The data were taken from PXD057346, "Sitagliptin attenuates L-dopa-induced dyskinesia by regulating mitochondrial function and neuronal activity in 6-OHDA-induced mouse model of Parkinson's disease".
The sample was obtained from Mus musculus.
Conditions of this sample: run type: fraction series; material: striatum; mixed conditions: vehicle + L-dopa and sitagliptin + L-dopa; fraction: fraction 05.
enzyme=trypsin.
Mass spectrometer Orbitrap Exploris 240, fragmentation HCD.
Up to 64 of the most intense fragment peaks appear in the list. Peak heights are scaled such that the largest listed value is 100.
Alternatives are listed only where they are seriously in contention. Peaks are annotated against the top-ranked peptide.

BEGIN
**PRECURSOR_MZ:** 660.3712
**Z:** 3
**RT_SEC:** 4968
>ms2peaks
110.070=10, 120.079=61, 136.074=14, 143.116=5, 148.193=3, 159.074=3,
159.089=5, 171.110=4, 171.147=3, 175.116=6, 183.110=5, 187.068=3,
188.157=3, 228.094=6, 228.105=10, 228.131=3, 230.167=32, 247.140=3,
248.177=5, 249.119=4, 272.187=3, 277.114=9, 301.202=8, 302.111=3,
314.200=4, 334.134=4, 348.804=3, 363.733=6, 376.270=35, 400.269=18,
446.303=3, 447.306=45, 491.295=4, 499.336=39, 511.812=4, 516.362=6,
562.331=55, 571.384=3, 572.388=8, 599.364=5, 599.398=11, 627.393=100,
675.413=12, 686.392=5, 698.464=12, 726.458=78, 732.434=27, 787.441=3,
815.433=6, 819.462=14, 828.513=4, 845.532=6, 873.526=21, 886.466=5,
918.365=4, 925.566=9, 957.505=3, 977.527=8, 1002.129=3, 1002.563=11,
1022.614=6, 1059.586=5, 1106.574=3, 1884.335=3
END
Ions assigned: 120.079 imm. F, 143.116 internal GI-CO, 159.074 internal GT, 171.110 internal GI, 187.068 internal EG, 228.131 internal VQ, 230.167 whole tag, 247.140 internal VF, 249.119 internal FE-CO, 277.114 internal FE, 301.202 b1, 334.134 internal FEG, 376.270 y1, 400.269 b2, 447.306 y2, 499.336 b3, 562.331 y3, 599.398 a4, 627.393 b4, 675.413 y4, 698.464 a5, 726.458 b5, 732.434 y5, 819.462 y6, 845.532 a6, 873.526 b6, 977.527 y8, 1002.563 b7, 1059.586 b8, 1106.574 y9
Top hit: [TMT6plex]-AVVQVFEGTSGIDAK[TMT6plex], probability 99%
Mods: a TMT 6/10/11-plex tag on the N-terminus and a TMT 6/10/11-plex tag on K15 | Error: -11.3 ppm | Bonds covered: 14 of 14 | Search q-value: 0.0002 | From protein: V-type proton ATPase subunit B, brain isoform (Atp6v1b2, P62814) | Protein positions: 94-108 | Organism: Mus musculus | Neutral mass: 1978.092 Da | Order not fixed by the main ion series: none